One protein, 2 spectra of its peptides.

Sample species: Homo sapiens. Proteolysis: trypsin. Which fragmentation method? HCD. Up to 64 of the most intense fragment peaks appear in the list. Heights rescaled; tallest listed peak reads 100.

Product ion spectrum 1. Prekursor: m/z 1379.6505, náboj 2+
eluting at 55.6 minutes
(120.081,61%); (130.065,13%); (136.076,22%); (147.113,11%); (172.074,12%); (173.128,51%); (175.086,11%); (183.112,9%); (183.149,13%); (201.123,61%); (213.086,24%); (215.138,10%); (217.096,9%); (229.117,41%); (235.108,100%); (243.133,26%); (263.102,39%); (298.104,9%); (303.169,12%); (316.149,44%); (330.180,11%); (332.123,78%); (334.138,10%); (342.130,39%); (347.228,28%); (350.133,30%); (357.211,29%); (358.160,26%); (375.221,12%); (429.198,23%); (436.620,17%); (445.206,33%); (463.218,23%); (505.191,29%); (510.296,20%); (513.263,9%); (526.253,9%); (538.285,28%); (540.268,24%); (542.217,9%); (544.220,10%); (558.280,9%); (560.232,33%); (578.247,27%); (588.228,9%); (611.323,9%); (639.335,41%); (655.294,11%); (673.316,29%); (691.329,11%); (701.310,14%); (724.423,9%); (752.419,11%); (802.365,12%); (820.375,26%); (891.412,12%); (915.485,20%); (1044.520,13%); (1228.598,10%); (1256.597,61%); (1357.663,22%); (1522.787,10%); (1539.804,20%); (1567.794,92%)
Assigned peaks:
120.081	immonium F
136.076	immonium Y
147.113	y1+
173.128	int. SL-CO
183.112	int. SL-H2O
201.123	int. SL
213.086	int. PD
215.138	int. LT
229.117	int. LD
235.108	a2+
243.133	int. LE
263.102	b2+
316.149	int. SLD
332.123	b3-H2O+
342.130	int. PDE
347.228	y3+
350.133	b3+
358.160	int. DLE
429.198	int. DLEA
445.206	b4-H2O+
463.218	b4+
505.191	int. PDEY
510.296	y4+
560.232	b5-H2O+
578.247	b5+
639.335	y5+
673.316	b6-H2O+
691.329	b6+
752.419	y6+
802.365	b7-H2O+
820.375	b7+
891.412	b8+
915.485	y7+
1044.520	y8+
1256.597	y10+
1357.663	y11+
1567.794	y13+
Best match: DFSLDLEADGQPLTPDEYLEYSLK
ID confidence: 99%
Alternative assignments: none

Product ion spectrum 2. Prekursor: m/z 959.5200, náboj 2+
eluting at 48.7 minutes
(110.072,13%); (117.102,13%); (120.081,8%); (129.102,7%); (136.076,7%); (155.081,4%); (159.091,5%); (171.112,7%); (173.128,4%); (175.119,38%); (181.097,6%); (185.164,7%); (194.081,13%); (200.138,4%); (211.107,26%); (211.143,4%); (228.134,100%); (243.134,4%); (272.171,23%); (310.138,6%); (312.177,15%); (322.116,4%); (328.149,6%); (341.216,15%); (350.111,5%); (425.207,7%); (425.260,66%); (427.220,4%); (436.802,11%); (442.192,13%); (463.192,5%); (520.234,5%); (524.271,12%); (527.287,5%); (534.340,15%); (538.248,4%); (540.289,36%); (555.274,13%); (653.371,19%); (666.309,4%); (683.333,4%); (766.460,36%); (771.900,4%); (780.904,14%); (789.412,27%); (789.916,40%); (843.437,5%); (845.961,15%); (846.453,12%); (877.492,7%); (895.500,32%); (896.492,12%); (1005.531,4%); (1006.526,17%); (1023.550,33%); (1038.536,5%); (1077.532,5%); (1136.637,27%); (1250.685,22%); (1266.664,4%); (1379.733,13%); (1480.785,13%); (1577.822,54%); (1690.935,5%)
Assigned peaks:
110.072	immonium H
175.119	y1+
312.177	y2+
425.260	y3+
540.289	y4+
653.371	y5+
766.460	y6+
877.492	b8-H2O+
895.500	b8+
1005.531	b9-H2O+
1006.526	b9-NH3+
1023.550	b9+
1136.637	y9+
Best match: [Carbamyl]-VQLPAETLQELLDLHR
ID confidence: 99%
Alternative assignments: none

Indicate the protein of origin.
Guanylate-binding protein 3 (GBP3, Q9H0R5).

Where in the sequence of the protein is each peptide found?
DFSLDLEADGQPLTPDEYLEYSLK (182-205), VQLPAETLQELLDLHR (341-356).

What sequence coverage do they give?
Coverage 7% (40/595 residues).